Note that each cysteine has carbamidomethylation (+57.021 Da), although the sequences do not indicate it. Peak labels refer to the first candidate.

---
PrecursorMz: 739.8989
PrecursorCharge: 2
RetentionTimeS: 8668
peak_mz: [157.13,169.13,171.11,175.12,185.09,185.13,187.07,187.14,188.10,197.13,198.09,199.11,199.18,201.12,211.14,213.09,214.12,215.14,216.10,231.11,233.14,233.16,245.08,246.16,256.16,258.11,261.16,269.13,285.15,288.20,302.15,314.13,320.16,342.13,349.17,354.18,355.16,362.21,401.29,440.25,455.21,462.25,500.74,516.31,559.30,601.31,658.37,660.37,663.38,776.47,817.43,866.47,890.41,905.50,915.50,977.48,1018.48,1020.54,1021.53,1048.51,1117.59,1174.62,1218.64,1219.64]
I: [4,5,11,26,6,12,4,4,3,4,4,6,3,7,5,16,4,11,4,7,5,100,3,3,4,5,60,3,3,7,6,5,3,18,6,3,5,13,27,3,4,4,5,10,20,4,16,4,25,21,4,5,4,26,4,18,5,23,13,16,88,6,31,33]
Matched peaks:
175.12: y1 +R
288.20: y2 +L
401.29: y3 +L
516.31: y4 +D
663.38: y5 +F
776.47: y6 +L
905.50: y7 +E
1020.54: y8 +D
1117.59: y9 +P
559.30: y9(2+)
1218.64: y10 +T
261.16: b2 +FI
362.21: b3 +T
601.31: y10-17(2+)
233.16: a2
171.11: int(TP-28)
185.09: int(PD-28)
187.14: int(IT-28)
197.13: int(IT-18)
199.11: int(TP)
213.09: int(PD)
215.14: int(IT)
245.08: int(DE)
314.13: int(TPD)
342.13: int(PDE)
455.21: int(PDEL)
1219.64: y10 iso1
Candidate: FITPDELFDLLR, 99%
Mods: none
Monoisotopic mass: 1477.7817 Da
Mass error: +1.1 ppm
Intensity explained: 74%
Backbone bonds with an ion: 10 of 11
Source protein: Ubiquinone biosynthesis O-methyltransferase (ubiG, Q5LWM6)
Neutral mass: 1477.783 Da
Order not fixed by the main ion series: F1-I2

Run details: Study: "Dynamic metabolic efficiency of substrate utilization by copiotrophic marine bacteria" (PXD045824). Organisms in this study: Alteromonas macleodii and Ruegeria pomeroyi DSS-3. Sample details: strain: DSS-3; material: cells; medium: acetate. Enzymatic digestion was performed using trypsin. Instrument of acquisition: Orbitrap Fusion.